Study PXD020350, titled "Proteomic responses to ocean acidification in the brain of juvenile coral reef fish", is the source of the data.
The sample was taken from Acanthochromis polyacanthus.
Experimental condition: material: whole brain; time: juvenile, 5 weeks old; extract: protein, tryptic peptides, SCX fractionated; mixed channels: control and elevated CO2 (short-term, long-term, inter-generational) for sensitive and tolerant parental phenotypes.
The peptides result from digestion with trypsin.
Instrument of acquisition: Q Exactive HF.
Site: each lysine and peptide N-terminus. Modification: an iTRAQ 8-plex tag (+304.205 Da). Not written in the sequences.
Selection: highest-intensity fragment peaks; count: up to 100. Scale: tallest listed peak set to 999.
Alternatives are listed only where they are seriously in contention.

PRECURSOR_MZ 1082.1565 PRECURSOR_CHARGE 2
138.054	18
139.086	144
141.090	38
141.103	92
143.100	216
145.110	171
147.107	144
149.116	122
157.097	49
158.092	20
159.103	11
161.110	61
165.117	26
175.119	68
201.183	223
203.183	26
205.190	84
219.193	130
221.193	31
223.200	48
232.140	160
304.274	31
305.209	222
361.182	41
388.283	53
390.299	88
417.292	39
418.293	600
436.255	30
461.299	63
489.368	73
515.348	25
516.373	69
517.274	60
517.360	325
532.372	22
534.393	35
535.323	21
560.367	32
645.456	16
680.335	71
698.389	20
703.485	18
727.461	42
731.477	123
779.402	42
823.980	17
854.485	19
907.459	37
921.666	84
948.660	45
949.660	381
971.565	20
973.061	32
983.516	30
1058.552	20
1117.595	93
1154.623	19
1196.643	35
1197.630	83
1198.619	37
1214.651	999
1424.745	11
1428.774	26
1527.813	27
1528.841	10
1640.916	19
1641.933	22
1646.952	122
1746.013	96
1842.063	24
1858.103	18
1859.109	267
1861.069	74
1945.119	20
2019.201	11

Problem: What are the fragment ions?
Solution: 157.097 internal-GV, 158.092 y1-NH3, 175.119 y1, 232.140 y2, 305.209 tag ion, 361.182 y3, 390.299 a1, 418.293 b1, 436.255 internal-PPIQ, 489.368 a2, 517.274 y5, 517.360 b2, 532.372 internal-VK, 535.323 internal-PPIQV, 680.335 y6, 698.389 internal-PPIQVY, 779.402 y7, 823.980 y12²⁺, 907.459 y8, 921.666 a3, 949.660 b3, 1117.595 y10, 1196.643 y11-H2O, 1197.630 y11-NH3, 1214.651 y11, 1646.952 y12, 1746.013 y13

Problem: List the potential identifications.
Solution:
1. LVKPPIQVYGVEGR [99%]